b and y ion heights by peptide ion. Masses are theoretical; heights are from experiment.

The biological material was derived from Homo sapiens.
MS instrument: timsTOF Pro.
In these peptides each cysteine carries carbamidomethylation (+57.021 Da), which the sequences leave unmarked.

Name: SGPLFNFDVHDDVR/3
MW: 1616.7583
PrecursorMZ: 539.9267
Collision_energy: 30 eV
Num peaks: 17
274.187 30 y2
321.154 6 y5++
370.688 38 y6++
428.201 100 y7++
501.736 56 y8++
504.241 85 y4
558.757 26 y9++
632.291 52 y10++
641.300 60 y5
688.833 90 y11++
737.360 95 y12++
740.369 63 y6
855.396 39 y7
878.404 57 b8
1002.464 84 y8
1116.507 40 y9
1263.575 30 y10

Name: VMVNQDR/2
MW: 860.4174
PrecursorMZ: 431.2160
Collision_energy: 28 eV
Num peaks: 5
231.116 20 b2
418.204 15 y3
532.247 45 y4
572.286 1 b5
631.316 100 y5

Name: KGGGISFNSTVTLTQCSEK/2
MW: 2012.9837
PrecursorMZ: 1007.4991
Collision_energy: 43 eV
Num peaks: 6
500.283 97 b6
647.351 43 b7
966.456 100 y8
1253.604 35 y11
1262.674 83 b13
1367.647 42 y12

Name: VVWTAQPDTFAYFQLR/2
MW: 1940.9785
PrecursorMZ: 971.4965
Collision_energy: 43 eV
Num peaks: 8
557.308 21 b5
563.330 44 y4
685.367 100 b6
797.430 89 y6
944.499 79 y7
1145.563 11 b10
1257.626 50 y10
1385.685 76 y11

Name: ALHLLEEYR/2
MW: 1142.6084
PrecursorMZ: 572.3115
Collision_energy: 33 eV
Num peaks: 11
322.187 24 b3
338.182 19 y2
435.271 16 b4
467.225 13 y3
548.355 16 b5
596.267 30 y4
709.352 100 y5
806.441 6 b7
822.436 60 y6
959.495 30 y7
969.504 12 b8

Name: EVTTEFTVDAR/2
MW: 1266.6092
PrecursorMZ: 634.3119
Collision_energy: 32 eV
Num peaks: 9
246.156 45 y2
330.166 47 b3
361.183 35 y3
460.251 83 y4
561.299 76 y5
708.367 100 y6
837.410 64 y7
938.458 63 y8
1039.505 39 y9

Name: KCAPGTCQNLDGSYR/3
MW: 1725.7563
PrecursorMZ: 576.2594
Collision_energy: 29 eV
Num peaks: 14
289.133 71 b2
360.170 50 b3
425.214 59 y3
482.236 100 y4
509.216 98 b9++
514.244 72 b5
597.263 55 y5
615.292 45 b6
635.778 86 y11++
710.347 55 y6
824.390 23 y7
952.448 28 y8
1017.424 68 b9
1112.479 82 y9

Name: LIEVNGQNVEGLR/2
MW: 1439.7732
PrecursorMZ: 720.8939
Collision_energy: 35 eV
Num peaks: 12
345.224 86 y3
356.218 34 b3
455.286 17 b4
474.267 27 y4
573.336 37 y5
687.378 31 y6
815.437 39 y7
872.458 32 y8
986.501 100 y9
1085.570 28 y10
1096.563 24 b10
1214.612 21 y11

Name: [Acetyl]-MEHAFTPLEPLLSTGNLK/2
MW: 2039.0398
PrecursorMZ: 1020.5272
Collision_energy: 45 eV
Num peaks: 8
511.197 77 b4
619.341 100 y6
658.265 56 b5
759.313 59 b6
1098.492 36 b9
1281.741 23 y12
1382.789 29 y13
1529.857 14 y14

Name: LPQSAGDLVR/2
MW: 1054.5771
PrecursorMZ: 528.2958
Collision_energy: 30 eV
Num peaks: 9
387.271 48 y3
426.235 50 b4
497.272 49 b5
554.293 33 b6
559.320 35 y5
630.357 32 y6
717.389 100 y7
845.448 38 y8
942.500 43 y9

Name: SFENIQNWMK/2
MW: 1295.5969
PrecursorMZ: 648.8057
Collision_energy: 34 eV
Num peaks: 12
278.153 100 y2
364.150 29 b3
464.233 61 y3
478.193 28 b4
578.276 38 y4
591.277 41 b5
706.334 65 y5
719.336 11 b6
819.418 35 y6
933.461 34 y7
1062.504 23 y8
1209.572 23 y9

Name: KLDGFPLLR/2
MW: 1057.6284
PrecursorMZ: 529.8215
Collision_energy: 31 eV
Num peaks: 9
288.203 36 y2
357.213 15 b3
498.340 25 y4
561.303 31 b5
645.408 40 y5
702.430 79 y6
771.440 45 b7
817.457 100 y7
930.541 54 y8

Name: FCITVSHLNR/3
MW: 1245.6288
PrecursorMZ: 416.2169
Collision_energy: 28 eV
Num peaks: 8
363.206 100 y6++
402.246 64 y3
522.238 61 b4
539.305 39 y4
626.337 91 y5
725.405 78 y6
826.453 62 y7
939.537 35 y8